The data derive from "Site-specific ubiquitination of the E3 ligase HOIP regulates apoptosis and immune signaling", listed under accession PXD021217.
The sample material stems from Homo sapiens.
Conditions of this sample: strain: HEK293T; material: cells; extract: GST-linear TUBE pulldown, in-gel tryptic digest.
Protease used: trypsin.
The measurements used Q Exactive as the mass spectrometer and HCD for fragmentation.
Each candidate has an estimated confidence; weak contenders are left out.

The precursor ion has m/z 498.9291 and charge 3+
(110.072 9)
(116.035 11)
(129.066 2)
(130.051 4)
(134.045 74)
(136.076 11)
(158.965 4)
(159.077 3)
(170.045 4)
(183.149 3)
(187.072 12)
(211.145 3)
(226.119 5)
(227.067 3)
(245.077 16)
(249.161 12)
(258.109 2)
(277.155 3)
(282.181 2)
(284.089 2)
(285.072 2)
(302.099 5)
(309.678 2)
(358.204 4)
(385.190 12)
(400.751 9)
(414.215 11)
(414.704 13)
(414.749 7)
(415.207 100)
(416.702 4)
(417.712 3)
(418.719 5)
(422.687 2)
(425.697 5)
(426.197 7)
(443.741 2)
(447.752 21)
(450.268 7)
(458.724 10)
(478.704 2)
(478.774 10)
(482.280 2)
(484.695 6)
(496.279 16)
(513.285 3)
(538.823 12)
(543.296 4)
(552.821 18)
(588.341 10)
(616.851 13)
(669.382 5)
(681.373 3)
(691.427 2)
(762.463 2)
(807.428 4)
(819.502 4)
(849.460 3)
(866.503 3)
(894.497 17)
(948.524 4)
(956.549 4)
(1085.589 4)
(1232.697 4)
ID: YLHVRPQPLAGED (prob. 99%)
Modified residues: none
Intensity explained: 52%
Cleavages seen: 10 of 12
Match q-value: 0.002
Source protein: E3 ubiquitin-protein ligase RNF31 (RNF31, Q96EP0)
Residues: 1033-1045
Species: Homo sapiens
Peptide ends: one end was not made by the enzyme
Stretches of unproven order: Y1-L2, P6-Q7
Peaks accounted for:
mz,ion
110.072,H immonium
116.035,y1-H2O+
129.066,int(AG)
134.045,y1+
136.076,Y immonium
159.077,int(GE-CO)
183.149,int(PL-CO)
187.072,int(GE)
211.145,int(PL)
226.119,int(PQ)
245.077,y2-H2O+
249.161,a2+
258.109,int(AGE)
277.155,b2+
282.181,int(PLA)
302.099,y3-H2O+
414.215,b3+
447.752,b7++
496.279,b8++
513.285,b4+
552.821,b9++
588.341,b10++
616.851,b11++
669.382,b5+
681.373,b12++
866.503,a7+
894.497,b7+
1232.697,b11+